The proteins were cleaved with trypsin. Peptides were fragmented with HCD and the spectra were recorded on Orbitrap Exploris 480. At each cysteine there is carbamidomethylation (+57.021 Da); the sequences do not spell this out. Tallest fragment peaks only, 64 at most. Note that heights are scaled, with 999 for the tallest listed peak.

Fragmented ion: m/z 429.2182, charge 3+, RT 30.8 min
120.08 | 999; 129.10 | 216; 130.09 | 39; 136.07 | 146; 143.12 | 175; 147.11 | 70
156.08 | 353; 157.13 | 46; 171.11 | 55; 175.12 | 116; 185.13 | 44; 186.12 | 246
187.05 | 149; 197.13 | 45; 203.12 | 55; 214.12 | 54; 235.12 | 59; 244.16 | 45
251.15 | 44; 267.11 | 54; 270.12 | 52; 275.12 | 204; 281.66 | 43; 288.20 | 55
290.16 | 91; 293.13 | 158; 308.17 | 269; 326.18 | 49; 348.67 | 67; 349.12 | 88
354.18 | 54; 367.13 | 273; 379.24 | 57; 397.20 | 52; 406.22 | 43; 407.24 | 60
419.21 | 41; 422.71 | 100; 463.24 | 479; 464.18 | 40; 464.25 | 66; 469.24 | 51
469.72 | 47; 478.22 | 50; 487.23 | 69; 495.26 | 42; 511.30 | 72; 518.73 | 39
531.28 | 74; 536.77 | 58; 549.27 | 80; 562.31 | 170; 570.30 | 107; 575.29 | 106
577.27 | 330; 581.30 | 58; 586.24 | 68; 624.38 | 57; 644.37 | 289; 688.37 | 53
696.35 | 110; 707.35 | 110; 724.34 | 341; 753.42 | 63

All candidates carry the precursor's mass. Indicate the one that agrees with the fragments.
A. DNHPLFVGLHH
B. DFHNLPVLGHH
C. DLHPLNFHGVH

Pick A, DNHPLFVGLHH. b and y ions matched: 9 for A, 6 for B and 3 for C.

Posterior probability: 99%
Peak annotations: y(1)+ = 156.08, y(2)+ = 293.13, y(3)+ = 406.22, y(4)+ = 463.24, y(5)+ = 562.31, y(5)++ = 281.66, b(3)+ = 367.13, b(5)+ = 577.27, b(6)+ = 724.34, b(3)-H2O+ = 349.12, a(5)+ = 549.27, a(6)+ = 696.35, int. GL-CO = 143.12, int. GL = 171.11, int. HP = 235.12, int. LH = 251.15, int. GLH = 308.17, int. VGLH = 407.24, imm F = 120.08